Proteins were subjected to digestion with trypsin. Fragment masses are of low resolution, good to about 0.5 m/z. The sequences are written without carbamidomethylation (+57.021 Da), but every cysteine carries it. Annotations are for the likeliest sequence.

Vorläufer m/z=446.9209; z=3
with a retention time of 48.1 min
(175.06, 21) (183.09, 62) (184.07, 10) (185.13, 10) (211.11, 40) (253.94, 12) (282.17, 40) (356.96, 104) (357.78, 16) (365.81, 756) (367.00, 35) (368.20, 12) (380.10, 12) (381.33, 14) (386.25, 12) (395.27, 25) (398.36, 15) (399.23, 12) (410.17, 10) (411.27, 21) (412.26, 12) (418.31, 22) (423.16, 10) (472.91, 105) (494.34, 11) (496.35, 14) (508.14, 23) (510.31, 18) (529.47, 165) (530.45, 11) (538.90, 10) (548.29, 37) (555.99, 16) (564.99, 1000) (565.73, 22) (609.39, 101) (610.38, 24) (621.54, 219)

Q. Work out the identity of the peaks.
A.
  175.06 y1 +R
  365.81 y6^2
  472.91 y8^2 +VD
  529.47 y9^2 +I
  564.99 y10^2 +A
  621.54 y11^2 +L
  211.11 b2 +PL
  282.17 b3 +A
  395.27 b4 +I
  609.39 b6 +VD
  356.96 y6-H2O^2
  183.09 a2
  610.38 b6+i

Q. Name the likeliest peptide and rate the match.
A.
  PLAIVDQRPSSR: near certain, 99%

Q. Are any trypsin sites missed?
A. No, none.

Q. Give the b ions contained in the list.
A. b2, b3, b4 and b6.

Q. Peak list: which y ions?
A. y1, y6, y8, y9, y10 and y11.